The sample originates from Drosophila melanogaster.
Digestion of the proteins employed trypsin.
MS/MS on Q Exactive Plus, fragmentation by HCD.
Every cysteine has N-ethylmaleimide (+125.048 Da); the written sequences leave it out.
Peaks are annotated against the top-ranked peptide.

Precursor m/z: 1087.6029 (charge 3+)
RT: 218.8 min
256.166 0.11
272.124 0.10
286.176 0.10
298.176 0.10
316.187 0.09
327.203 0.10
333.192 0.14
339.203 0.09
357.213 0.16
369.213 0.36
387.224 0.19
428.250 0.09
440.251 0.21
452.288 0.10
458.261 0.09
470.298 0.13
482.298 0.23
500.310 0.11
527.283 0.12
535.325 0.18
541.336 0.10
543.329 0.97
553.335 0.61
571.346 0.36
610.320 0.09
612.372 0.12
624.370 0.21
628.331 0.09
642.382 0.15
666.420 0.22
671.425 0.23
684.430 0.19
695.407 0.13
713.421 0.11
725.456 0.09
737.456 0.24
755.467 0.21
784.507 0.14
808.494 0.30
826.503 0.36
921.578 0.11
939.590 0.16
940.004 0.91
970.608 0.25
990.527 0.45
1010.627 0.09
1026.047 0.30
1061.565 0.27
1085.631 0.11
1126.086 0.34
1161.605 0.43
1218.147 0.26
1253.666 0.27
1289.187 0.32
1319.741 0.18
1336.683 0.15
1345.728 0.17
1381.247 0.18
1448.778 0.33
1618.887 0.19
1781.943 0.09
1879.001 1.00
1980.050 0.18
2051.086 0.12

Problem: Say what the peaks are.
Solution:
333.192	y2
543.329	y4
671.425	y5
784.507	y6
970.608	y8
1085.631	y9
1319.741	y11
1448.778	y12
1618.887	y14
1781.943	y15
1879.001	y16
940.004	y16^2
1980.050	y17
990.527	y17^2
2051.086	y18
1026.047	y18^2
1061.565	y19^2
1126.086	y20^2
1161.605	y21^2
1218.147	y22^2
1253.666	y23^2
1289.187	y24^2
1345.728	y25^2
1381.247	y26^2
316.187	b3
387.224	b4
500.310	b5
571.346	b6
684.430	b7
755.467	b8
826.503	b9
939.590	b10
1010.627	b11
298.176	b3-H2O
369.213	b4-H2O
482.298	b5-H2O
553.335	b6-H2O
666.420	b7-H2O
737.456	b8-H2O
808.494	b9-H2O
921.578	b10-H2O
256.166	int(ALA)
272.124	int(AEA)
286.176	int(ITA)
327.203	int(AIAA)
357.213	int(TALA)

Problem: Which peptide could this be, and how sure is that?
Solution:
1. TITALAIAALAEAATPYGIESFDSVLKPLWK - 99%